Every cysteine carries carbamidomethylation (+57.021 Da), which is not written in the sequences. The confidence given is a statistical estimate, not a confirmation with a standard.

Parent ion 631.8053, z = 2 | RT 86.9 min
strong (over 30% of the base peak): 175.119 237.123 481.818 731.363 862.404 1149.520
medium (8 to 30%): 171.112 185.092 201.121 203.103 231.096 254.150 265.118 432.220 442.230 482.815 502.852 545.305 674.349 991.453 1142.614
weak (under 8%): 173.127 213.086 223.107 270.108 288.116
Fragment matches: y1 +R = 175.12, y3 +QE = 432.22, y4 +L = 545.31, y5 +E = 674.35, y6 +G = 731.36, y7 +M = 862.40, y8 +E = 991.45, y10 +GT = 1149.52, b2 +LG = 171.11, b3-H2O = 254.15, internal TE-CO = 203.10, internal TE-H2O = 213.09, internal TE = 231.10, internal GTE-H2O = 270.11, internal GTE = 288.12
Best hit: LGTEMGELQER
Assignment confidence: near certain
Other candidates: none
Chemical formula: C51H87N15O20S | Monoisotopic mass: 1261.5973 Da | Error: -1.0 ppm | Intensity explained: 73% | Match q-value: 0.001 | Stretches of unproven order: Q9-E10

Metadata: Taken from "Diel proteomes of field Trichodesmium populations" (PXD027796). Sample conditions: organism: Trichodesmium; material: colonies of mixed morphology; setting: open ocean surface, subtropical Atlantic; extract: SDS protein extract, tryptic digest. The digestion used trypsin. Spectra were acquired on Q Exactive HF.